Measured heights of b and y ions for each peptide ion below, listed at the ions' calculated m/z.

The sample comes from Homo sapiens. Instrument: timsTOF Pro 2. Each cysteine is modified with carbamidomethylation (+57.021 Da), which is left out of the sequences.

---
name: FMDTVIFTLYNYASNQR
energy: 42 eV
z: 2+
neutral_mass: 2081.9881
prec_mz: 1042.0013
peakList:
  303.178: 27  # y2+
  394.143: 88  # b3+
  417.220: 58  # y3+
  495.191: 100  # b4+
  504.252: 48  # y4+
  575.290: 10  # y5+
  594.259: 64  # b5+
  707.343: 21  # b6+
  738.353: 38  # y6+
  852.396: 50  # y7+
  854.412: 40  # b7+
  955.459: 42  # b8+
  1015.459: 41  # y8+
  1068.543: 25  # b9+
  1229.591: 63  # y10+
  1376.659: 84  # y11+
  1489.743: 21  # y12+

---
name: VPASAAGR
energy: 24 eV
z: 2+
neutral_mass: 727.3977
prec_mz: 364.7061
peakList:
  303.178: 10  # y3+
  374.215: 30  # y4+
  461.247: 89  # y5+
  532.284: 55  # y6+
  629.337: 100  # y7+

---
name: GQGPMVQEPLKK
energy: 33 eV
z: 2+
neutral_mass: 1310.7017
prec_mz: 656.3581
peakList:
  275.208: 42  # y2+
  388.292: 76  # y3+
  485.345: 63  # y4+
  570.270: 44  # b6+
  614.387: 48  # y5+
  698.329: 24  # b7+
  742.446: 100  # y6+
  827.372: 34  # b8+
  841.514: 65  # y7+
  924.424: 23  # b9+
  972.555: 50  # y8+
  1037.508: 22  # b10+
  1069.607: 36  # y9+
  1126.629: 65  # y10+
  1165.603: 29  # b11+

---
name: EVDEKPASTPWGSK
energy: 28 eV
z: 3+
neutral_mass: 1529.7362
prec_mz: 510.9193
peakList:
  234.145: 25  # y2+
  287.653: 34  # y5++
  291.166: 30  # y3+
  338.177: 23  # y6++
  465.738: 45  # y9++
  477.246: 47  # y4+
  529.785: 38  # y10++
  574.298: 100  # y5+
  594.306: 11  # y11++
  620.796: 23  # b11++
  649.307: 8  # b12++
  651.820: 66  # y12++
  675.346: 3  # y6+
  701.354: 6  # y13++
  762.378: 32  # y7+
  833.415: 12  # y8+
  930.468: 14  # y9+
  957.452: 9  # b9+

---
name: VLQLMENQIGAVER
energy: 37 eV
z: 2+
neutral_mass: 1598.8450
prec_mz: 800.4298
peakList:
  213.160: 19  # b2+
  304.162: 13  # y2+
  341.218: 98  # b3+
  403.230: 30  # y3+
  454.302: 72  # b4+
  474.267: 29  # y4+
  531.289: 100  # y5+
  585.343: 24  # b5+
  644.373: 40  # y6+
  714.385: 33  # b6+
  772.431: 23  # y7+
  828.428: 27  # b7+
  886.474: 45  # y8+
  956.487: 29  # b8+
  1015.517: 99  # y9+
  1069.571: 20  # b9+
  1126.593: 9  # b10+
  1146.557: 22  # y10+
  1197.630: 22  # b11+
  1259.641: 41  # y11+
  1296.698: 9  # b12+
  1387.700: 25  # y12+
  1425.741: 16  # b13+

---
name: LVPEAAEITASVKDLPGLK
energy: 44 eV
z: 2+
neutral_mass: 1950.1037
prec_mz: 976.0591
peakList:
  414.271: 100  # y4+
  510.292: 62  # b5+
  527.355: 43  # y5+
  581.329: 22  # b6+
  642.382: 25  # y6+
  710.372: 69  # b7+
  770.477: 58  # y7+
  823.456: 46  # b8+
  924.504: 12  # b9+
  956.578: 48  # y9+
  1027.615: 33  # y10+
  1082.573: 38  # b11+
  1128.662: 23  # y11+
  1181.641: 31  # b12+
  1241.746: 59  # y12+
  1370.789: 12  # y13+
  1424.763: 53  # b14+
  1441.826: 58  # y14+

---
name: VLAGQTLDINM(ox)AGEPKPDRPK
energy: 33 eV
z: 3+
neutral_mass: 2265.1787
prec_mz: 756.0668
peakList:
  213.160: 23  # b2+
  284.197: 18  # b3+
  341.218: 14  # b4+
  400.267: 12  # y3+
  419.251: 18  # y7++
  469.277: 17  # b5+
  483.772: 3  # y8++
  512.283: 14  # y9++
  547.801: 23  # y10++
  570.325: 16  # b6+
  612.346: 13  # y5+
  621.319: 21  # y11++
  678.340: 80  # y12++
  683.409: 6  # b7+
  734.882: 9  # y13++
  740.441: 12  # y6+
  792.396: 47  # y14++
  798.436: 14  # b8+
  837.494: 26  # y7+
  848.938: 26  # y15++
  876.453: 12  # b17++
  899.462: 25  # y16++
  911.520: 6  # b9+
  933.967: 15  # b18++
  963.491: 29  # y17++
  966.537: 12  # y8+
  992.002: 100  # y18++
  1023.558: 6  # y9+
  1025.563: 7  # b10+
  1027.520: 55  # y19++
  1084.062: 7  # y20++
  1094.595: 6  # y10+
  1172.598: 12  # b11+
  1243.635: 14  # b12+

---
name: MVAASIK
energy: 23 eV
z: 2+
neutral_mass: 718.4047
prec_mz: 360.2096
peakList:
  231.116: 17  # b2+
  260.197: 14  # y2+
  302.153: 30  # b3+
  347.229: 11  # y3+
  418.266: 26  # y4+
  489.303: 100  # y5+
  588.372: 87  # y6+

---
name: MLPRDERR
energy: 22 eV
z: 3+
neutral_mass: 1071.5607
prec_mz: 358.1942
peakList:
  230.635: 36  # y3++
  331.220: 20  # y2+
  366.199: 44  # y5++
  414.725: 47  # y6++
  460.263: 26  # y3+
  471.267: 100  # y7++
  498.286: 36  # b4+
  575.290: 22  # y4+
  613.313: 28  # b5+
  731.391: 31  # y5+

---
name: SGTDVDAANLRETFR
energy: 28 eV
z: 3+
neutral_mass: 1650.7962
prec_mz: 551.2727
peakList:
  246.108: 11  # b3+
  361.135: 7  # b4+
  423.235: 8  # y3+
  460.204: 13  # b5+
  468.257: 10  # y7++
  503.775: 15  # y8++
  539.294: 16  # y9++
  552.278: 21  # y4+
  596.807: 100  # y10++
  646.268: 10  # b7+
  646.341: 36  # y11++
  703.855: 82  # y12++
  708.379: 13  # y5+
  754.379: 16  # y13++
  782.889: 33  # y14++
  831.348: 9  # b9+
  1006.543: 5  # y8+

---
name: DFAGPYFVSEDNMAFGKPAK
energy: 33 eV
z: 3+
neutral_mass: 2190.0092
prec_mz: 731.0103
peakList:
  263.103: 50  # b2+
  315.203: 33  # y3+
  334.140: 23  # b3+
  391.161: 21  # b4+
  443.298: 21  # y4+
  488.214: 27  # b5+
  500.319: 35  # y5+
  539.771: 47  # y10++
  604.292: 34  # y11++
  647.388: 30  # y6+
  647.808: 34  # y12++
  651.277: 12  # b6+
  697.343: 25  # y13++
  718.425: 28  # y7+
  770.877: 49  # y14++
  798.346: 26  # b7+
  849.465: 12  # y8+
  852.409: 52  # y15++
  897.414: 21  # b8+
  900.935: 80  # y16++
  929.446: 76  # y17++
  938.914: 34  # b17++
  963.508: 27  # y9+
  964.964: 100  # y18++
  984.446: 17  # b9+
  1078.535: 25  # y10+
  1113.489: 18  # b10+
  1207.578: 27  # y11+
  1228.516: 23  # b11+
  1294.610: 31  # y12+
  1342.559: 5  # b12+
  1393.678: 12  # y13+